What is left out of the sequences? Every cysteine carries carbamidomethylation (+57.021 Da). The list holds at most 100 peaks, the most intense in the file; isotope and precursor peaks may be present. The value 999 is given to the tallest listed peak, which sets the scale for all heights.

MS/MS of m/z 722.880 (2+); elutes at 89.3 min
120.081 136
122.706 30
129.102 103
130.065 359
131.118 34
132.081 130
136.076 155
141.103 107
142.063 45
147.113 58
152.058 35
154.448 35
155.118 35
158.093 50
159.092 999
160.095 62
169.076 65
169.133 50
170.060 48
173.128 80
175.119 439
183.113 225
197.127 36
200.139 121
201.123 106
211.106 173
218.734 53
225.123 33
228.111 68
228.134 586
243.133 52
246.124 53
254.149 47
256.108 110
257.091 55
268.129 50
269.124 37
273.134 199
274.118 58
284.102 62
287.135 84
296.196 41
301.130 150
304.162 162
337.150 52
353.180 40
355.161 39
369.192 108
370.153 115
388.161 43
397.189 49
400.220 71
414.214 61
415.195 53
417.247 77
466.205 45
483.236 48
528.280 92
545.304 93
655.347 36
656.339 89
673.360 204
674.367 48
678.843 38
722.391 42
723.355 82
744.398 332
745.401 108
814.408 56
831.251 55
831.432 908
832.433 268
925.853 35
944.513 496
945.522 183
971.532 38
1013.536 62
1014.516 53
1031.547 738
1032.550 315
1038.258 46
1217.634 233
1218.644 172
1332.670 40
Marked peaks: 175.119 y1 +R; 304.162 y2 +E; 417.247 y3 +I; 545.304 y4 +Q; 673.360 y5 +Q; 744.398 y6 +A; 831.432 y7 +S; 944.513 y8 +L; 1031.547 y9 +S; 1217.634 y10 +W; 228.134 b2 +IN; 414.214 b3 +W; 158.093 y1-NH3; 287.135 y2-NH3; 400.220 y3-NH3; 528.280 y4-NH3; 655.347 y5-H2O; 656.339 y5-NH3; 814.408 y7-NH3; 1013.536 y9-H2O; 1014.516 y9-NH3; 211.106 b2-NH3; 397.189 b3-NH3; 483.236 b4-H2O; 200.139 a2; 173.128 SL-CO internal; 183.113 SL-H2O internal; 201.123 SL internal; 225.123 IE-H2O internal; 243.133 IE internal; 246.124 WS-CO internal; 256.108 WS-H2O internal; 273.134 NW-CO internal; 274.118 WS internal; 301.130 NW internal; 370.153 NWS-H2O internal; 388.161 NWS internal; 415.195 SAQQ internal; 159.092 immonium W; 160.095 immonium W iso1; 674.367 y5 iso1; 745.401 y6 iso1; 832.433 y7 iso1; 945.522 y8 iso1; 1032.550 y9 iso1; 1218.644 y10 iso1
Candidates:
#1 INWSLSAQQIER [near certain, 99%]
Calculated mass: 1443.7470 Da
Matched intensity: 78%
Bonds covered: 10 of 11
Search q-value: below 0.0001
Source protein: Methionyl-tRNA formyltransferase (fmt, B4F1L6)
Organism: Proteus mirabilis
Precursor neutral mass: 1443.745 Da

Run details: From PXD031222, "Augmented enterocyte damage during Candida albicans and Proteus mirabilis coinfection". The study's record names Candida albicans and Proteus mirabilis HI4320. The protein sample was treated with trypsin for digestion. MS used: Q Exactive HF.